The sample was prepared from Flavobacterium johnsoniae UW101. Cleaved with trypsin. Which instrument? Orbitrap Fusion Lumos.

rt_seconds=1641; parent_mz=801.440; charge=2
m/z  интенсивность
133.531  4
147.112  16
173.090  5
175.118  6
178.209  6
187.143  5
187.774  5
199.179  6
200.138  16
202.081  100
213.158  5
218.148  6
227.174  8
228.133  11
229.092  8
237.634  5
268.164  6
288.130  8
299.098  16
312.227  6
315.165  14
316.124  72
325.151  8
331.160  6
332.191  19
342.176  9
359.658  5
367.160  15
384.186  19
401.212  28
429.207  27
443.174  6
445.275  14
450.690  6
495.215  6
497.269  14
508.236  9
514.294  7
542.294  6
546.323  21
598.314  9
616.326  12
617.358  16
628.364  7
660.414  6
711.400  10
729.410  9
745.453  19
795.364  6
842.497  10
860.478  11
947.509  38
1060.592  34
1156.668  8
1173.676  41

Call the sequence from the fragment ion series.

Precursor record: m/z 801.440 | charge 2+ | neutral mass 1600.865 Da.

Beginning at water plus a proton (19.018), read the y ions from the C-terminus:
y1 147.112: +128.094 = K
y2 218.148: +71.036 = A
y3 332.191: +114.043 = N
y4 445.275: +113.084 = L/I
y5 546.323: +101.048 = T
y6 617.358: +71.035 = A
y7 745.453: +128.095 = K
y8 860.478: +115.025 = D
y9 947.509: +87.031 = S
y10 1060.592: +113.083 = L/I
y11 1173.676: +113.084 = L/I
Gap from the last y ion to MH+: 428.20 = a gap, not read here

b fragments, read from the N-terminus, starting with one proton (1.007):
b2 202.081: +201.074 = a gap, perhaps N + S
b3 316.124: +114.043 = N
b4 429.207: +113.083 = L/I
b5 542.294: +113.087 = L/I

Putting the steps together: [201.074]NLLLSDKATLNAK. This is not a full sequence. I and L are not distinguished.

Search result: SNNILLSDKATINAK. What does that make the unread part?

201.074 Da is SN, whose residues add up to 201.075.
Total: 1600.878 Da calculated, 1600.865 Da from the precursor.

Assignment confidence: 99%
Fragment matches: 147.11 [y1], 218.15 [y2], 332.19 [y3], 445.28 [y4], 546.32 [y5], 617.36 [y6], 745.45 [y7], 860.48 [y8], 947.51 [y9], 1060.59 [y10], 1173.68 [y11], 202.08 [b2], 316.12 [b3], 429.21 [b4], 542.29 [b5], 200.14 [y2-H2O], 315.17 [y3-NH3], 299.10 [b3-NH3], 288.13 [a3], 401.21 [a4], 514.29 [a5], 173.09 [int(AT)], 199.18 [int(IL-CO)], 227.17 [int(IL)], 228.13 [int(NI)], 229.09 [int(NN)], 331.16 [int(SDK)], 342.18 [int(NNI)]